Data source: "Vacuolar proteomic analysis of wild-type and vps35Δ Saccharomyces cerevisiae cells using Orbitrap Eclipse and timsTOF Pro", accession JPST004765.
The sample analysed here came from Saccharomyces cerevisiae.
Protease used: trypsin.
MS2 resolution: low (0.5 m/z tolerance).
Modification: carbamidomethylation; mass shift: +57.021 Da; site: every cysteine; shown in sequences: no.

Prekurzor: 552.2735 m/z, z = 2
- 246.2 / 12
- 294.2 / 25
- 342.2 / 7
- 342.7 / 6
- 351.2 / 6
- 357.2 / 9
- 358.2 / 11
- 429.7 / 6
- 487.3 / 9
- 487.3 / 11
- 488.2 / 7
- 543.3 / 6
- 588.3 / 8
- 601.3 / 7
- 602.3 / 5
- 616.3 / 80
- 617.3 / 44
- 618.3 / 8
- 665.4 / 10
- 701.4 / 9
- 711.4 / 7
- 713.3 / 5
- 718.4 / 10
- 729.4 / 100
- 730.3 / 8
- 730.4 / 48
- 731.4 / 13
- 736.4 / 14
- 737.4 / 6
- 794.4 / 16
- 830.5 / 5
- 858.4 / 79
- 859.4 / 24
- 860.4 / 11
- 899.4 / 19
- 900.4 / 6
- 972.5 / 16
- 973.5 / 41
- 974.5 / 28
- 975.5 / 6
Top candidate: KPM(ox)NEIENL, probability 99%
Modified residues: oxidation on M3 | Elemental formula: C46H78N12O17S | Calculated mass: 1102.5329 Da | Precursor error: -0.4 ppm | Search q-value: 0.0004 | From protein: Vacuolar transporter chaperone complex subunit 4 (VTC4, P47075) | Organism: Saccharomyces cerevisiae | Residues whose order the peaks leave open: K1-M3
Marked peaks:
- y2+, 246.2
- y3-H2O+, 357.2
- y3-NH3+, 358.2
- b7++, 429.7
- b4+, 487.3
- precursor-H2O++, 543.3
- a5+, 588.3
- b5+, 616.3
- y5+, 617.3
- y5+ isotope, 618.3
- a6+, 701.4
- b6-H2O+, 711.4
- y6-H2O+, 713.3
- b6+, 729.4
- b6+ isotope, 730.3
- y6+, 731.4
- a7+, 830.5
- b7+, 858.4
- b7+ isotope, 859.4
- b8+, 972.5